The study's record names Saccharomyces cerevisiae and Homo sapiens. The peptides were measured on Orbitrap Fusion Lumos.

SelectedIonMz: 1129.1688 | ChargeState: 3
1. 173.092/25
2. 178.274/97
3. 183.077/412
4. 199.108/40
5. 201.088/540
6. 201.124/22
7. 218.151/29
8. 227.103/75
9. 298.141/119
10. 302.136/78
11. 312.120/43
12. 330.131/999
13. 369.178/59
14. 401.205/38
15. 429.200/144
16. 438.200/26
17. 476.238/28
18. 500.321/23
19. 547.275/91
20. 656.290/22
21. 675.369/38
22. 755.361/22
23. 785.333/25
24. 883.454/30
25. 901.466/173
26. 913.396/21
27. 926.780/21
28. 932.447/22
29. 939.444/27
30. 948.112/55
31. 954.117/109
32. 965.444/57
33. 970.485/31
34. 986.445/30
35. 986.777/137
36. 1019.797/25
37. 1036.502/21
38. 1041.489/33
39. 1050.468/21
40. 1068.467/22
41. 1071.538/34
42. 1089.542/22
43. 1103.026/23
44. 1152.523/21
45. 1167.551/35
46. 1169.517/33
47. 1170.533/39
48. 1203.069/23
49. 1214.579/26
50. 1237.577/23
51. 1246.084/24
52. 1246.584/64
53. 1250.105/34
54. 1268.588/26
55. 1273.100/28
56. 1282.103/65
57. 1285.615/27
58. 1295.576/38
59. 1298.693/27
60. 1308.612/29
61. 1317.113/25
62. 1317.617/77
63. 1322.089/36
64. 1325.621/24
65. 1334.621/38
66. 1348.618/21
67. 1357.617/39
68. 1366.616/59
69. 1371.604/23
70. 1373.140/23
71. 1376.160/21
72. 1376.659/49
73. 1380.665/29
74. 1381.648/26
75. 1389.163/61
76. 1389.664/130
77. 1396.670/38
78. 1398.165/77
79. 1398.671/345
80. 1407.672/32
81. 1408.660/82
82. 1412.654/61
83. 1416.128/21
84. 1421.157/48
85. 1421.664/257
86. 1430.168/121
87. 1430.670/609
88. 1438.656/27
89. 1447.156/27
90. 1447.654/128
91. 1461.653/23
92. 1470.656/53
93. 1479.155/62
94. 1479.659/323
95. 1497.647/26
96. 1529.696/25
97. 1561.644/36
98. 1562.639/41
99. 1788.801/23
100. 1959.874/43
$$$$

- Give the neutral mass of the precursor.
  It comes to 3384.485 Da, via (m/z − 1.00728) × 3.

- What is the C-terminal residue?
  K, that is, lysine.

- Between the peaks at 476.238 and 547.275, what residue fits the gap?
  Observed 71.037, residue mass 71.037, matched to alanine (A).

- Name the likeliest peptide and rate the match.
  (ac)-SAEVPEAASAEEQKEM(ox)EDKVTS(ph)PEKAEEAK
Est. probability: 99%
Lower-ranked matches: none

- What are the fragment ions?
  330.131	b3
201.088	b2
183.077	b2-H2O
901.466	y8
429.200	b4
1430.168	y26-H3PO4^2+
298.141	internal PEA
547.275	y5
302.136	a3
227.103	internal PE
1246.584	y22-H3PO4^2+ isotope
1479.155	y26^2+
369.178	internal PEAA
1470.656	y26-NH3^2+
312.120	b3-H2O
199.108	internal PE-CO
1170.533	y10 isotope
401.205	a4
1396.670	y12
675.369	y6
1322.089	y23-NH3^2+
1071.538	y10-H3PO4
1169.517	y10
970.485	y9-H3PO4
883.454	y8-H2O
218.151	y2
476.238	y4
1298.693	y12-H3PO4
1447.156	y26-CH4SO^2+
1381.648	y25-H3PO4^2+
1268.588	y11
173.092	a2
1317.113	y24-H3PO4^2+
1246.084	y22-H3PO4^2+
201.124	y2-NH3
1068.467	y9

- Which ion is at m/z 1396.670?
  m/z 1396.670, ion y12, the last 12 residues (KVTSPEKAEEAK), charge 1+.